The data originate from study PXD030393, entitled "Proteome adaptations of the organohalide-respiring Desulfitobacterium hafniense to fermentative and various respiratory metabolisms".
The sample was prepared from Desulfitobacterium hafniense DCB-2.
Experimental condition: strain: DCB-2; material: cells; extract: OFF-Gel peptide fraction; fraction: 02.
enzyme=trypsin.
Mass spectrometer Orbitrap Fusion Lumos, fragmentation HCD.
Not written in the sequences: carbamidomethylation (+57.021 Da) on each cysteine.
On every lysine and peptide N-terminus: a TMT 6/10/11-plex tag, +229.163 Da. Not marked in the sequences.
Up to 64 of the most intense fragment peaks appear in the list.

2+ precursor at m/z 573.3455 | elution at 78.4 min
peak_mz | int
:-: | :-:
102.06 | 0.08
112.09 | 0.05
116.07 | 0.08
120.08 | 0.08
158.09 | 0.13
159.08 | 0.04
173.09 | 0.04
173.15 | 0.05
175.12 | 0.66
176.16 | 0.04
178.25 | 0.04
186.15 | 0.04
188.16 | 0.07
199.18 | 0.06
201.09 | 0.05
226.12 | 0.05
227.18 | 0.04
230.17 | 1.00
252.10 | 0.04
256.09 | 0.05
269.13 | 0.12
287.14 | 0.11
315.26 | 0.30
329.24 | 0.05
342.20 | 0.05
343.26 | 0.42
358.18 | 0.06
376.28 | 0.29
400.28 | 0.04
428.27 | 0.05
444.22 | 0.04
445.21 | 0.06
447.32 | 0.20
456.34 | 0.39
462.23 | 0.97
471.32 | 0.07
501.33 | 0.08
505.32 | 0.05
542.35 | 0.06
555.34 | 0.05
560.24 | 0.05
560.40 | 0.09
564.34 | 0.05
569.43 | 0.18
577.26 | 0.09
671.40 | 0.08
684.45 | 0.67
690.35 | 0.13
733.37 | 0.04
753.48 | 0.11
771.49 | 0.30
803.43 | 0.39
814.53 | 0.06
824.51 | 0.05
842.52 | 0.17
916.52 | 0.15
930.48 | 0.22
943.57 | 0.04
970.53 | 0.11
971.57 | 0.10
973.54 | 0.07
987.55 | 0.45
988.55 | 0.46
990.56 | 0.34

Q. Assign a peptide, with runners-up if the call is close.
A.
* ILIDSAER	very strong, 99%

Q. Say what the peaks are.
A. 102.06 -> imm E | 112.09 -> imm R-NH3 | 158.09 -> y1-NH3 | 159.08 -> internal SA | 173.09 -> internal AE-CO | 175.12 -> y1 | 199.18 -> internal LI-CO | 201.09 -> internal AE | 227.18 -> internal LI | 230.17 -> tag ion | 287.14 -> y2-NH3 | 315.26 -> a1 | 342.20 -> internal LID | 343.26 -> b1 | 358.18 -> y3-NH3 | 444.22 -> y4-H2O | 445.21 -> y4-NH3 | 456.34 -> b2 | 462.23 -> y4 | 560.24 -> y5-NH3 | 564.34 -> parent-H2O(2+) | 569.43 -> b3 | 577.26 -> y5 | 684.45 -> b4 | 690.35 -> y6 | 753.48 -> b5-H2O | 771.49 -> b5 | 803.43 -> y7 | 814.53 -> a6 | 824.51 -> b6-H2O | 842.52 -> b6 | 943.57 -> a7 | 971.57 -> b7

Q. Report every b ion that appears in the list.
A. b1, b2, b3, b4, b5, b6 and b7.

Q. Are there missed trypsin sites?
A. None were missed.

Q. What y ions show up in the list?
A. y1, y4, y5, y6 and y7.

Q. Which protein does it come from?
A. Ferredoxin (Dhaf_3879, B8FSA7), residues 101 to 108.